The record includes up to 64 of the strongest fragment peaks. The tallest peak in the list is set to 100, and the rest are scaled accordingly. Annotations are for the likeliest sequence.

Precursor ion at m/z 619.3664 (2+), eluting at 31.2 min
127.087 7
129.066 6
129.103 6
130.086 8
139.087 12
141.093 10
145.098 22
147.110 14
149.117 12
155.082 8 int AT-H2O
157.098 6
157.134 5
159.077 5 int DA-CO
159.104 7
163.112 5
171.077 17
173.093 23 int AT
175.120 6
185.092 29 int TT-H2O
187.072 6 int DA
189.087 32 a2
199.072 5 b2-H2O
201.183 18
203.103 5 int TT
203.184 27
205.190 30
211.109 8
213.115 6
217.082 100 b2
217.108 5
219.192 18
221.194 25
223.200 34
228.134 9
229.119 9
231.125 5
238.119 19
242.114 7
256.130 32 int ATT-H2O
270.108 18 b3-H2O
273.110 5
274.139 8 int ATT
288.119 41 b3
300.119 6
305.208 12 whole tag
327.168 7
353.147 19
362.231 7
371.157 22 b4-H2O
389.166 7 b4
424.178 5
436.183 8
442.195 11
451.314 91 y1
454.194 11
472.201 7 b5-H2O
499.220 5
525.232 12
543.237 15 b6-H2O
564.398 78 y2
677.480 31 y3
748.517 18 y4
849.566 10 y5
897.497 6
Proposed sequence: TDATTAIIK[iTRAQ8plex] - confident, 99%
Modifications: an iTRAQ 8-plex tag on K9
Elemental formula: C47[13C]7H96N13[15N]O18
Monoisotopic mass: 1236.7232 Da
Precursor mass error: -4.0 ppm
Matched intensity: 56%
Cleavages seen: 7 of 8
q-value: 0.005
Source protein: HECT-type E3 ubiquitin transferase (HUWE1, A0A452FFI7)
Species: Capra hircus

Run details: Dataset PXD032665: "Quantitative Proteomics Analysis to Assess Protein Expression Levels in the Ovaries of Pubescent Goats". Organism: Capra hircus. Sample conditions: strain: Anhui white goat; material: ovary; itraq mix: prepubertal and pubertal ovaries. Protein digestion was performed with trypsin. For these measurements the instrument was Q Exactive HF.